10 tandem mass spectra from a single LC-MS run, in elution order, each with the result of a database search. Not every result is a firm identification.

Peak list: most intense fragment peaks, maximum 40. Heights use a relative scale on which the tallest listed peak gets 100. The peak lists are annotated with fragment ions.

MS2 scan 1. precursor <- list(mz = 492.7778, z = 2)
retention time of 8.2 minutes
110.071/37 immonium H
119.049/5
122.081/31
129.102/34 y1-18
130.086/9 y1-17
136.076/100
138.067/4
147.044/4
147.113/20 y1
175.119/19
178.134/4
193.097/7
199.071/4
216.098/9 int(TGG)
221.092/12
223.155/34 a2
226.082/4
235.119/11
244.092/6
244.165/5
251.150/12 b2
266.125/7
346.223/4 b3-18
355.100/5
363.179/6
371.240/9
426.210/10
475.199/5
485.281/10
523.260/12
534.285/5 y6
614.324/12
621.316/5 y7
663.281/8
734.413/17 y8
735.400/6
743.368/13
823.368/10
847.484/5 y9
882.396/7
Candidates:
* HILSTGGTAK - confident, 99%
Chemical formula: C42H73N13O14

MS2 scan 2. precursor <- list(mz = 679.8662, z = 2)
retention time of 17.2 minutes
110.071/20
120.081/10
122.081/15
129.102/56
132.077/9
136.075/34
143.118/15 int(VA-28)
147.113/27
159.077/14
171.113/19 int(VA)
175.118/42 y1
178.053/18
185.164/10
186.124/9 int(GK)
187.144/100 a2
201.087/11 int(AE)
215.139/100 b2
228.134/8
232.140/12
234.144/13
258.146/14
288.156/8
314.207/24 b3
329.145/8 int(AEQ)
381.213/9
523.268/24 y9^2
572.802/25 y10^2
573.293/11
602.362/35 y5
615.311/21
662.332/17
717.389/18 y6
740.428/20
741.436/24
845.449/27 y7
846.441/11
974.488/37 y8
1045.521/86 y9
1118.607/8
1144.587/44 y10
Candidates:
* TLVAEQN(deam)GKIER - confident, 99%
Chemical formula: C57H99N17O21

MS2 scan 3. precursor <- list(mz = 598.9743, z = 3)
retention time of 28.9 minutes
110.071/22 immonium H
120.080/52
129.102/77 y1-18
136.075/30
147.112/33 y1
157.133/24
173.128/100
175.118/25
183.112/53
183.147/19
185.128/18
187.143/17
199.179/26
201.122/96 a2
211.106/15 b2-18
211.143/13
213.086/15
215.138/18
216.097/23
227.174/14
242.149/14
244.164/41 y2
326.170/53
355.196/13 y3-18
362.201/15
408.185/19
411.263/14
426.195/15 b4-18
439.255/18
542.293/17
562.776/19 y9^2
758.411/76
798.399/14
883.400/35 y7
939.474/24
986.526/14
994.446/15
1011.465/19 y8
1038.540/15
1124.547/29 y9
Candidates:
* EVNTLILQC(cam)NVHEPK via the M+1 peak - tentative, 55%
* EVN(deam)TLILQC(cam)NVHEPK - doubtful, 35%

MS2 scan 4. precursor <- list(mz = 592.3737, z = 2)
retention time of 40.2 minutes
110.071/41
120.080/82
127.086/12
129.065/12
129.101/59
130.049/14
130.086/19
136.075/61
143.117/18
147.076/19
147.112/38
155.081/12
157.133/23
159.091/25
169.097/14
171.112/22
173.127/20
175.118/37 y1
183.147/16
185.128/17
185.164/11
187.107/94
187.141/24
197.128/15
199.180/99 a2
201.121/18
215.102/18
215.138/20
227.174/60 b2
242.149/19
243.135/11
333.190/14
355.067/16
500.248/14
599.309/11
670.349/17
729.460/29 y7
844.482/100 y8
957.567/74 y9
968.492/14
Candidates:
* LLLN(deam)GTIIVAR - leaning, 75%
* something else - doubtful, 25%

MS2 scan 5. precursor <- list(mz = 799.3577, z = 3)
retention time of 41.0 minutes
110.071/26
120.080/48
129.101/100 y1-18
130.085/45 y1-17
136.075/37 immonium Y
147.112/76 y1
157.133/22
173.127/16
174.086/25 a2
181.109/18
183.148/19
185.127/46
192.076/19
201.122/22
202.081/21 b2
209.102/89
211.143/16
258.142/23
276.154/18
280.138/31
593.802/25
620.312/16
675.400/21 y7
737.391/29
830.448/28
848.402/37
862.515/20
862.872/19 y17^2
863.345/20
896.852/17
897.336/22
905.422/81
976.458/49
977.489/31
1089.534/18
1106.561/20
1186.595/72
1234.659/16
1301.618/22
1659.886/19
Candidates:
* NSEDLIAATSDC(cam)GSYVALSSAVK with a calcium ion in place of two protons (+37.947 Da); the site is not settled - tentative, 40%
* something else - tentative, 60%

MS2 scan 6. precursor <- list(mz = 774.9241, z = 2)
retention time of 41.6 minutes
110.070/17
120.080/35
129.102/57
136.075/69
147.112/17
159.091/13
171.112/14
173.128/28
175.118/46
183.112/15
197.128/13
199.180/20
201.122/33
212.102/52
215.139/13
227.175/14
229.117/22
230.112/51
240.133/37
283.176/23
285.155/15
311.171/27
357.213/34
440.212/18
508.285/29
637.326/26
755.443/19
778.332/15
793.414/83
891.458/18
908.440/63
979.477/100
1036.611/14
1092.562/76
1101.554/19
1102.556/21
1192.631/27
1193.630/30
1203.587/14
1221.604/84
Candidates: unassigned

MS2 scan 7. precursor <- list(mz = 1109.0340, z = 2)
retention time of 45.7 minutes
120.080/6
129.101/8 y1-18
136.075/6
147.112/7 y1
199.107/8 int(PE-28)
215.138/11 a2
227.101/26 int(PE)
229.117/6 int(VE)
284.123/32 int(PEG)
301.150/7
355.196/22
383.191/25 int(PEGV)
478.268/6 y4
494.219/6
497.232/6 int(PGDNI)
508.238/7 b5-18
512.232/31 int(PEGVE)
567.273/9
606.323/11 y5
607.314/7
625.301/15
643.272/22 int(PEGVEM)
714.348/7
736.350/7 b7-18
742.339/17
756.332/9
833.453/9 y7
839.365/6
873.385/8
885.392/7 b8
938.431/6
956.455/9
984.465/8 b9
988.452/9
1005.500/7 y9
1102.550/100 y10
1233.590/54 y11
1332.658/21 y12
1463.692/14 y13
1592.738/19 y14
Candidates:
* ELPEGVEMVMPGDNIQMTVK - confident, 99%
Chemical formula: C94H157N23O32S3

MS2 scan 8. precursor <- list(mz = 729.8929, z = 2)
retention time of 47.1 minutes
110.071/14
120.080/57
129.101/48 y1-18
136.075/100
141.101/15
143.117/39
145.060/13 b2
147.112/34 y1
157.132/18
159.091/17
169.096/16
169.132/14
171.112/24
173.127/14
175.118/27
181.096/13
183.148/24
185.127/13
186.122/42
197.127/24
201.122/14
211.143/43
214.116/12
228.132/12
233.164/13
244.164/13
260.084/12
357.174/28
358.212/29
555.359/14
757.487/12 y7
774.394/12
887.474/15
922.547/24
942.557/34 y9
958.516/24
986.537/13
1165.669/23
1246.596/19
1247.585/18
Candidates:
* SGSGDLGQVLVDAIK - tentative, 60%
* something else - tentative, 40%

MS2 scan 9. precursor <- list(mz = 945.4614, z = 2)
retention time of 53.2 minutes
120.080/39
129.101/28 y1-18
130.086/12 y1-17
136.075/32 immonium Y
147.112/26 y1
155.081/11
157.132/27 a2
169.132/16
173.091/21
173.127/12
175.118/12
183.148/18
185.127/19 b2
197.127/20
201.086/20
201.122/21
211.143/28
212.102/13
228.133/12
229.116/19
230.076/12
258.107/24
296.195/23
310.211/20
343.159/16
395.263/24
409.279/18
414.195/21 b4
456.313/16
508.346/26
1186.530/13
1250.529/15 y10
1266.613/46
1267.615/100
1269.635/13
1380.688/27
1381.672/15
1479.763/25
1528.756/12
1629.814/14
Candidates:
* AINDLLDAEYM(ox)AYMLK - doubtful, 30%
* AINDLLDAEYMAYM(ox)LK - doubtful, 15%
* something else - tentative, 55%

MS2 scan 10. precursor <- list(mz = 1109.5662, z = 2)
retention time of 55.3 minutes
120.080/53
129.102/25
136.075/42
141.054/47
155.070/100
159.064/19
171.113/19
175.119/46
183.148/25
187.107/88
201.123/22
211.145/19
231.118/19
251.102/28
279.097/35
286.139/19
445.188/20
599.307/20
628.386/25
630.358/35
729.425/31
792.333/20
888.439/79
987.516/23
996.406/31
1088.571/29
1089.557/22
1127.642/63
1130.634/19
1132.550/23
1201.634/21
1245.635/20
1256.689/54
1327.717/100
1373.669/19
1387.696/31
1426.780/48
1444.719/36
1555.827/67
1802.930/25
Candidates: none found

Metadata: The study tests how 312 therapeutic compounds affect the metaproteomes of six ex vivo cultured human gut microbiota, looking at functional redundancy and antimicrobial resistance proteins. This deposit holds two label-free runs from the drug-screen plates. Sample details: organism: human gut metagenome; material: feces (ex vivo cultured gut microbiota). Cleavage enzyme: trypsin. Precursors were fragmented using HCD; instrument: Orbitrap Exploris 480.